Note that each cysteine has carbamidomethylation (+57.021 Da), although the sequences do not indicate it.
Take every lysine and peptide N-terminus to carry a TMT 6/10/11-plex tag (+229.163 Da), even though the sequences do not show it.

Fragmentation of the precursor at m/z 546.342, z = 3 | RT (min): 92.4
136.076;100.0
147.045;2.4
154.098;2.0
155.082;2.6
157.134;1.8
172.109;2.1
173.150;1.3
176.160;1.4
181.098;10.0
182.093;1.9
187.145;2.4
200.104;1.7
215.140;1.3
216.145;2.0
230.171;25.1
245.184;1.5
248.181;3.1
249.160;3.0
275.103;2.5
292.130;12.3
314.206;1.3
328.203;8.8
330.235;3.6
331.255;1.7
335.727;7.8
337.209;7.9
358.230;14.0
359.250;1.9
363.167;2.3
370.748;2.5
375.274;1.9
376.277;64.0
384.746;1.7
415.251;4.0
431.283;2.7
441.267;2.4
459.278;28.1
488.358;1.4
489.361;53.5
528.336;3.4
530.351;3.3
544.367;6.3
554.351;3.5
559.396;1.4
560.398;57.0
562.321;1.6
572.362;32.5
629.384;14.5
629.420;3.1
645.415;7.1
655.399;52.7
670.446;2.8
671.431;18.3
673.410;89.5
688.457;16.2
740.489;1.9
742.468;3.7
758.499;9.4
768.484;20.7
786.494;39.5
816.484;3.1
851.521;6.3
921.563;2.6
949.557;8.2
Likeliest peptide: QTLTIYQALK (confidence 99%)
Modifications: only the fixed ones; Formula: C70[13C]8H131N15[15N]2O20; Calculated monoisotopic mass: 1635.9965 Da; Bonds covered: 9 of 9; Taxon: Mus musculus; Neutral mass: 1636.004 Da; Stretches of unproven order: none
Peak annotations: 136.076: Imm-Y, 172.109: internal QA-CO, 187.145: internal TL-CO, 200.104: internal QA, 215.140: internal TL, 230.171: whole tag, 245.184: y(2)²⁺, 292.130: internal YQ, 330.235: a(1), 358.230: b(1), 359.250: y(1)-NH3, 363.167: internal YQA, 376.277: y(1), 431.283: a(2), 441.267: b(2)-H2O, 459.278: b(2), 489.361: y(2), 544.367: a(3), 554.351: b(3)-H2O, 560.398: y(3), 572.362: b(3), 645.415: a(4), 655.399: b(4)-H2O, 670.446: y(4)-H2O, 671.431: y(4)-NH3, 673.410: b(4), 688.457: y(4), 758.499: a(5), 768.484: b(5)-H2O, 786.494: b(5), 851.521: y(5), 921.563: a(6), 949.557: b(6)

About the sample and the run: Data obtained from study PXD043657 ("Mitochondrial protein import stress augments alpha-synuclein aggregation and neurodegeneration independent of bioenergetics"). Biological source: Mus musculus. Sample conditions: material: spinal cord, Triton X-100 insoluble fraction; extract: 0.5% Triton X-100 insoluble fraction. Proteins were cut into peptides with trypsin. These spectra were measured on Orbitrap Fusion Lumos.